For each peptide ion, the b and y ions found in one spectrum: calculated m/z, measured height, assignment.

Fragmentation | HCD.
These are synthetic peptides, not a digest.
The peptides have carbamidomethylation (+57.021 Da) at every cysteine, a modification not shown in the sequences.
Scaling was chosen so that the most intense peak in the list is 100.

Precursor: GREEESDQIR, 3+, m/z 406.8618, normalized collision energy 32
175.119	75	y1
214.130	22	b2
266.148	1	y4++
288.203	67	y2
343.172	30	b3
416.262	100	y3
472.215	89	b4
531.289	69	y4
601.258	51	b5
618.321	54	y5
688.290	9	b6
747.363	6	y6
803.317	14	b7

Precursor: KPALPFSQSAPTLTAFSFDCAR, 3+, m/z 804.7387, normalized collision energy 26
175.119	6	y1
226.155	7	b2
406.187	12	y3
410.276	25	b4
451.695	4	y7++
478.764	7	b9++
514.282	6	b10++
521.214	16	y4
613.332	11	b12++
654.397	6	b6
668.282	39	y5
669.874	10	b13++
693.330	33	y12++
720.398	10	b14++
741.429	5	b7
755.314	58	y6
829.451	10	b16++
872.967	5	b17++
902.383	100	y7
956.520	6	b9
973.420	53	y8
1027.557	64	b10
1074.467	62	y9
1084.030	5	b20++
1187.551	15	y10
1225.658	8	b12
1288.599	10	y11
1338.742	6	b13
1385.652	25	y12
1510.826	5	b15

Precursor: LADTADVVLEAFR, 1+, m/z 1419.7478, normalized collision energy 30
175.119	23	y1
322.187	6	y2
393.224	34	y3
522.267	5	y4
587.267	14	b6
635.351	4	y5
686.336	16	b7
734.420	6	y6
785.404	12	b8
833.488	100	y7
898.488	5	b9
948.515	6	y8
1120.600	75	y10
1235.627	8	y11

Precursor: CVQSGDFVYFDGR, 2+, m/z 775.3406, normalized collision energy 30
175.119	7	y1
232.140	56	y2
260.106	68	b2
347.167	16	y3
388.165	35	b3
475.197	7	b4
494.236	30	y4
645.791	2	y11++
647.245	2	b6
657.299	58	y5
756.367	24	y6
794.314	2	b7
903.436	37	y7
1018.463	10	y8
1075.484	49	y9
1162.516	100	y10
1290.575	57	y11

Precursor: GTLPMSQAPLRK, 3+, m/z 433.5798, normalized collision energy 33
147.113	25	y1
159.076	13	b2
257.179	7	y4++
272.160	4	b3
303.214	3	y2
400.243	9	y7++
416.298	3	y3
465.763	16	y8++
513.351	58	y4
514.289	52	y9++
570.832	4	y10++
584.388	35	y5
712.446	19	y6
799.478	100	y7
930.519	40	y8
1027.572	4	y9

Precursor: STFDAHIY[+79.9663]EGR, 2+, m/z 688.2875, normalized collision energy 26
175.119	8	y1
189.087	13	b2
232.140	34	y2
336.155	1	b3
361.183	8	y3
427.681	34	y6++
451.182	18	b4
463.200	53	y7++
520.714	36	y8++
522.219	8	b5
594.248	100	y9++
604.213	61	y4
644.772	18	y10++
659.278	35	b6
717.297	63	y5
772.362	29	b7
854.356	70	y6
925.393	32	y7
1015.392	8	b8
1040.420	23	y8
1144.435	25	b9
1187.488	11	y9
1201.456	5	b10

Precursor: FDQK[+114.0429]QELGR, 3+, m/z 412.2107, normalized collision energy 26
173.116	2	y3++
175.119	11	y1
232.140	57	y2
263.103	26	b2
301.666	1	y5++
317.153	15	b4++
345.224	83	y3
381.182	4	b5++
391.161	17	b3
422.735	10	y6++
445.704	2	b6++
474.267	100	y4
486.765	4	y7++
544.278	12	y8++
602.326	41	y5
633.299	9	b4
761.358	5	b5
844.464	7	y6
890.400	4	b6

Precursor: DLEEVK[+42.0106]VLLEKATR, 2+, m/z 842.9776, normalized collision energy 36
175.119	16	y1
229.118	76	b2
276.167	9	y2
347.204	19	y3
358.161	61	b3
415.758	3	y7++
465.293	2	y8++
475.299	42	y4
487.203	52	b4
550.345	12	y9++
586.272	13	b5
599.880	8	y10++
604.341	37	y5
664.401	4	y11++
717.425	54	y6
728.922	4	y12++
756.377	10	b6
830.509	100	y7
855.446	3	b7
929.578	90	y8
1099.683	98	y9
1198.752	36	y10
1327.794	20	y11
1456.837	9	y12

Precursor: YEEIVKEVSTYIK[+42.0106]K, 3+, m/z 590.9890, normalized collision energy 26
147.113	3	y1
293.113	34	b2
297.186	2	y4++
317.218	10	y2
347.710	3	y5++
391.226	1	y6++
422.156	8	b3
430.302	8	y3
446.227	3	b7++
495.761	3	b8++
535.240	5	b4
569.329	12	y9++
593.366	13	y4
618.864	16	y10++
634.308	3	b5
675.406	18	y11++
694.413	13	y5
739.927	100	y12++
781.445	24	y6
804.448	34	y13++
880.514	7	y7
891.446	10	b7
990.514	4	b8
1009.556	7	y8
1137.651	2	y9
1178.594	1	b10

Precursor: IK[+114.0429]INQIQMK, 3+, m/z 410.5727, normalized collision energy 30
147.113	100	y1
278.153	79	y2
292.182	19	b4++
356.229	44	b2
406.212	71	y3
469.313	32	b3
519.296	75	y4
583.356	26	b4
647.354	25	y5
711.415	35	b5
761.397	19	y6
874.482	13	y7

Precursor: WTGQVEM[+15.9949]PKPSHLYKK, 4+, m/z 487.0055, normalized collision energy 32
147.113	38	y1
275.208	21	y2
276.181	5	y4++
288.134	20	b2
344.711	2	y5++
345.156	4	b3
366.554	2	y9+++
388.227	3	y6++
415.566	7	y10+++
436.753	16	y7++
438.271	30	y3
458.580	7	y11+++
491.603	13	y12+++
500.801	18	y8++
537.258	5	b9++
549.327	50	y9++
551.355	23	y4
553.296	11	y14+++
586.978	5	y15+++
600.303	10	b15+++
622.845	41	y10++
687.366	64	y11++
736.900	100	y12++
775.446	3	y6
800.929	14	y13++
829.440	27	y14++
872.499	63	y7
1097.647	18	y9

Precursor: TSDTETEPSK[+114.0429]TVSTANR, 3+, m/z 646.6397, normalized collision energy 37
175.119	12	y1
189.087	26	b2
289.162	6	y2
304.114	12	b3
360.199	10	y3
405.162	6	b4
461.247	20	y4
495.770	4	y8++
534.204	4	b5
539.286	4	y9++
548.279	100	y5
587.812	49	y10++
635.252	2	b6
647.347	47	y6
748.395	69	y7
764.294	3	b7
990.533	11	y8
1077.565	16	y9
1174.617	59	y10
1303.660	5	y11
1404.708	4	y12

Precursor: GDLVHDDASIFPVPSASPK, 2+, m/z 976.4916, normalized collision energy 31
147.113	7	y1
244.166	47	y2
286.140	31	b3
331.198	19	y3
385.208	4	b4
402.235	5	y4
489.267	4	y5
522.267	20	b5
586.320	100	y6
634.301	2	b12++
637.294	12	b6
685.388	3	y7
752.321	12	b7
775.878	4	b15++
782.441	44	y8
784.391	28	y15++
823.358	16	b8
833.925	4	y16++
890.467	3	y17++
910.390	15	b9
929.509	33	y9
1023.474	15	b10
1042.593	9	y10
1129.625	12	y11
1170.543	24	b11
1200.662	9	y12
1267.595	3	b12
1315.689	10	y13
1366.664	13	b13
1430.716	15	y14
1567.775	11	y15
1708.818	1	b17